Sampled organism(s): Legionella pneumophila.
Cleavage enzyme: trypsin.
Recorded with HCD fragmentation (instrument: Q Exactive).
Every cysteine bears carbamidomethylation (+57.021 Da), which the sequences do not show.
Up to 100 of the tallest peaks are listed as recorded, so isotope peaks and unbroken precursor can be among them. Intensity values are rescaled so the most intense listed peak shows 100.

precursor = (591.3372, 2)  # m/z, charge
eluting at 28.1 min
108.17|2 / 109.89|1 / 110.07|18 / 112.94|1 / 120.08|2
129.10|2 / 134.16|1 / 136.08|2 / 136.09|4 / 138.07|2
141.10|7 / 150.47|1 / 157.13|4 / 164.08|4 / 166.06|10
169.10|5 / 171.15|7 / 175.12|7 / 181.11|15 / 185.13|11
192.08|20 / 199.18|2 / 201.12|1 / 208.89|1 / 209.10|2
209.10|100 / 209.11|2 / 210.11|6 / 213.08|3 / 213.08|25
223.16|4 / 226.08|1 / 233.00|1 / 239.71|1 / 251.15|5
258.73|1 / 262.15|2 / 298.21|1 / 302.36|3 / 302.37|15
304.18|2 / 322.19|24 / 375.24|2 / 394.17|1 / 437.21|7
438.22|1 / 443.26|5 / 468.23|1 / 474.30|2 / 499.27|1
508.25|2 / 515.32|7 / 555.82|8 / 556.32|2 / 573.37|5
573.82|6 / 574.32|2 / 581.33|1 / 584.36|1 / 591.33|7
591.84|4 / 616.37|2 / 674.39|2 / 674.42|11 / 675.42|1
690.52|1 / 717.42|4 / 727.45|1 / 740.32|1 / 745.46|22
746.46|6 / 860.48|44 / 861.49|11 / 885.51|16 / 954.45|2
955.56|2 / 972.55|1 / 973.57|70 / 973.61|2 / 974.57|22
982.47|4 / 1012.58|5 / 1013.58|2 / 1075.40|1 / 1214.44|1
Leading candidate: AHLDATVVLSR
Probability correct: 0.99
PTMs: none
Monoisotopic mass: 1180.6564 Da
Precursor mass error: +2.9 ppm
Bond coverage: 10 of 10
Source protein: ATP synthase subunit beta (atpD, Q5ZRA1)
Location: 312-322
Organism: Legionella pneumophila
Precursor neutral mass: 1180.660 Da
Cleavage: one end was not made by the enzyme
Stretches of unproven order: none
Explained peaks:
y1 175.12
y2 262.15
y3 375.24
y4 474.30
y5 573.37
y6 674.42
y7 745.46
y8 860.48
y9 973.57
y10++ 555.82
b2 209.10
b3 322.19
b4 437.21
b5 508.25
y7-H2O 727.45
y9-H2O 955.56
b3-H2O 304.18
a2 181.11
precursor++ 591.33
int. TV 201.12
int. HL-CO 223.16
int. HL 251.15
H immonium 110.07
b2 isotope 210.11
b4 isotope 438.22
y10++ isotope 556.32
precursor++ isotope 591.84
y6 isotope 675.42
y7 isotope 746.46
y8 isotope 861.49
y9 isotope 974.57